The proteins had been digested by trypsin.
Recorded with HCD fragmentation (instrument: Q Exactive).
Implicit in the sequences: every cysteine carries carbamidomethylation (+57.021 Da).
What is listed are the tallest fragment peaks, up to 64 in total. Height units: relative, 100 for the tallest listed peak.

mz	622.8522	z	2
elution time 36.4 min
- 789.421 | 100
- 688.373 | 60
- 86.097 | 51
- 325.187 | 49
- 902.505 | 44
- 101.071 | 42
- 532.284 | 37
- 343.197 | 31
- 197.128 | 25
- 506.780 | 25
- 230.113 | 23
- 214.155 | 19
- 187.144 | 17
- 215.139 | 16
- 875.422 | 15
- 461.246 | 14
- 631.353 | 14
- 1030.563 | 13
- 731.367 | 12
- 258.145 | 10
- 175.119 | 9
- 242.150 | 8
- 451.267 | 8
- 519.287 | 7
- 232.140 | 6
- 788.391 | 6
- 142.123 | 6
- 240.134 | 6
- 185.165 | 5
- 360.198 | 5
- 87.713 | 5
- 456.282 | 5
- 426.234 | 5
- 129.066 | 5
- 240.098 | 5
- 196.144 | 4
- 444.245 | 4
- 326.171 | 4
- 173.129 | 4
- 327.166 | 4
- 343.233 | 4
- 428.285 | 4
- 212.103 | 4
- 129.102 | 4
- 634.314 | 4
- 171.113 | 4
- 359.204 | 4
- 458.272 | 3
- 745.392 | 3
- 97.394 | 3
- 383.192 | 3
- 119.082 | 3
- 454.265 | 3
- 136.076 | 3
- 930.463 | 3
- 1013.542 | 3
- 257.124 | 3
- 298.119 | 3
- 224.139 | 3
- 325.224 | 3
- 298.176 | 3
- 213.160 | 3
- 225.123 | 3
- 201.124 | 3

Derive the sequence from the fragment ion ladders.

The precursor ion at m/z 622.8522 carries charge 2+, so its neutral mass is 1243.690 Da.

Stepping through the y ions from the C-terminus, beginning from water plus a proton (19.018):
y1 175.119: +156.101 = R
y2 232.140: +57.021 = G
y3 360.198: +128.058 = Q
y4 461.246: +101.048 = T
y5 532.284: +71.038 = A
y6 631.353: +99.069 = V
y7 688.373: +57.020 = G
y8 789.421: +101.048 = T
y9 902.505: +113.084 = L/I
y10 1030.563: +128.058 = Q
From the end of the y ladder to the whole peptide (MH+): 214.13 = possibly L/I + T

Stepping through the b ions from the N-terminus, beginning from a proton (1.007):
b2 215.139: +214.132 = possibly L/I + T
b3 343.197: +128.058 = Q
b4 456.282: +113.085 = L/I

Together the steps give [214.132 Da]QLTGVATQGR, with each open stretch written as its mass. Any L could be I.

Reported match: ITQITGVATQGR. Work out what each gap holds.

IT weighs 214.132, for the gap of 214.132.
Peptide mass: 1243.688 Da (calculated).

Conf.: firm, 99%
Assignments:
789.421: y8
688.373: y7
86.097: immonium L/I
325.187: b3-H2O
902.505: y9
101.071: immonium Q
532.284: y5
343.197: b3
197.128: b2-H2O
506.780: y10-H2O++
230.113: internal TQ
214.155: internal QI-CO
187.144: a2
215.139: b2
461.246: y4
631.353: y6
1030.563: y10
258.145: internal TGV
175.119: y1
242.150: internal QI
232.140: y2
240.134: internal TGV-H2O
360.198: y3
456.282: b4
444.245: internal TQIT
326.171: b3-NH3
428.285: a4
212.103: internal TQ-H2O
171.113: internal VA
1013.542: y10-NH3